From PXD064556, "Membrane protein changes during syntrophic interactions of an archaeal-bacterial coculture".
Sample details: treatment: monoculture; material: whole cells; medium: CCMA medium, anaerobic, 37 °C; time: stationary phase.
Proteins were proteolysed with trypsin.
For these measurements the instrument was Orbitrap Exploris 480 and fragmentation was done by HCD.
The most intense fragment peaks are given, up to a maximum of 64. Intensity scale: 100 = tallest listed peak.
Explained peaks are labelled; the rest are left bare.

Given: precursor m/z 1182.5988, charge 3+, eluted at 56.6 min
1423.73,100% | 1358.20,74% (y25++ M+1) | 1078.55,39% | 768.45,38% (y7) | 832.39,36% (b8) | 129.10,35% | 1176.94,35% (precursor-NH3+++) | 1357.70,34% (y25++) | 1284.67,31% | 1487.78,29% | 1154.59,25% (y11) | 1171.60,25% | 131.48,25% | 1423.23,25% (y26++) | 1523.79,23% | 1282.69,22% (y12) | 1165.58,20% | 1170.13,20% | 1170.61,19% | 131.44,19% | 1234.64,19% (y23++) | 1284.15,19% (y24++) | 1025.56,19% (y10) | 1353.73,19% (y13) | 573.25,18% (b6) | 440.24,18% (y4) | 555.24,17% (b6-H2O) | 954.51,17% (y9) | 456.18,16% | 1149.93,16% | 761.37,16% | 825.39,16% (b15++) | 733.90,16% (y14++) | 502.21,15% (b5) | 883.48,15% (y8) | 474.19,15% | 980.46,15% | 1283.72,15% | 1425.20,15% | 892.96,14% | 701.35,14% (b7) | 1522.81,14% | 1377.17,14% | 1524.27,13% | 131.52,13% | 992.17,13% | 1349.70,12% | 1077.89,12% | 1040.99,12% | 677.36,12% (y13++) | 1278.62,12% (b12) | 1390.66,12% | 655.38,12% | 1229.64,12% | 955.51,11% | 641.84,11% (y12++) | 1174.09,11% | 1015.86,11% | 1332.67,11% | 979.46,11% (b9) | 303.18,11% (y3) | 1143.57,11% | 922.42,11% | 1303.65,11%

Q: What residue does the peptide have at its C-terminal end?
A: Arginine [R].

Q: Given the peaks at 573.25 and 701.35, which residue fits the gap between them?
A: Taking the difference yields 128.10, in agreement with lysine (K), residue mass 128.09.

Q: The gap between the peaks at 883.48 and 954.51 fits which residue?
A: It works out to 71.03, which fits alanine (A) (residue mass 71.04).

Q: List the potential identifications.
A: VSEDAAKMFVEALEEIAMDIAKEAADLSKHAGR
Confidence in the match: very high, 99%
Other candidates: none in contention

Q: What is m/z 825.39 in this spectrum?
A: The peak at m/z 825.39 is assigned to b15++, which represents the first 15 residues (VSEDAAKMFVEALEE), charge 2+.